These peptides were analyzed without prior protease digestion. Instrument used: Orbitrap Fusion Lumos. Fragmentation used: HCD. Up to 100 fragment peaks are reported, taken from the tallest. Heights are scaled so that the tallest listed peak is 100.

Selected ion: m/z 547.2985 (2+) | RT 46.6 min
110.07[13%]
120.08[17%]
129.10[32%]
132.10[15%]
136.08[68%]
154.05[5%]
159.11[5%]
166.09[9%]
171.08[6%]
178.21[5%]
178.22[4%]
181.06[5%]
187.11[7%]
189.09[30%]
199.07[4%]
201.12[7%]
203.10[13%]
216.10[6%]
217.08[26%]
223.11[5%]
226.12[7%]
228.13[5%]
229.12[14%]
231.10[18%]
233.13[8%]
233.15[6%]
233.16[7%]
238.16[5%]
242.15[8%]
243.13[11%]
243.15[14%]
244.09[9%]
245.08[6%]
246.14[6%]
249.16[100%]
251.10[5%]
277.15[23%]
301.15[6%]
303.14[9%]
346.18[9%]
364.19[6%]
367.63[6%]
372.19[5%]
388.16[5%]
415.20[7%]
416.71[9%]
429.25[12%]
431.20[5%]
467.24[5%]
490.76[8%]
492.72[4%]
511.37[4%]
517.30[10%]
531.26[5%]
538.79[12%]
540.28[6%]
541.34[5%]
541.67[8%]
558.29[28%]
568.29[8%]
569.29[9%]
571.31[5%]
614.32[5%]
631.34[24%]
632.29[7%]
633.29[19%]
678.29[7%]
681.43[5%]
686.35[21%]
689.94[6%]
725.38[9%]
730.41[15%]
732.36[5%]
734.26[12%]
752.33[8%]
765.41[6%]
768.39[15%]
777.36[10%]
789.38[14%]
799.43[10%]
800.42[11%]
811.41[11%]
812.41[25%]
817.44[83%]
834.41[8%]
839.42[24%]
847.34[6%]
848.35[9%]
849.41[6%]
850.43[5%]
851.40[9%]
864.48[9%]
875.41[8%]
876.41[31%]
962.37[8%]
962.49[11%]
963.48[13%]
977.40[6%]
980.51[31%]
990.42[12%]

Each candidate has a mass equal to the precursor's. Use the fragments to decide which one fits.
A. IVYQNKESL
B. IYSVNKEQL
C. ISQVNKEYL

Answer: B
b and y ions matched in the spectrum: 4 for A, 10 for B and 7 for C.

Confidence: almost certain, 99%
Fragment assignments: 132.10 y1; 517.30 y4; 631.34 y5; 730.41 y6; 817.44 y7; 980.51 y8; 490.76 y8²⁺; 277.15 b2; 364.19 b3; 962.49 b8; 242.15 y2-H2O; 243.13 y2-NH3; 614.32 y5-NH3; 799.43 y7-H2O; 800.42 y7-NH3; 963.48 y8-NH3; 346.18 b3-H2O; 249.16 a2; 538.79 prec-NH3²⁺; 301.15 internal-SVN; 372.19 internal-NKE; 429.25 internal-SVNK; 136.08 imm Y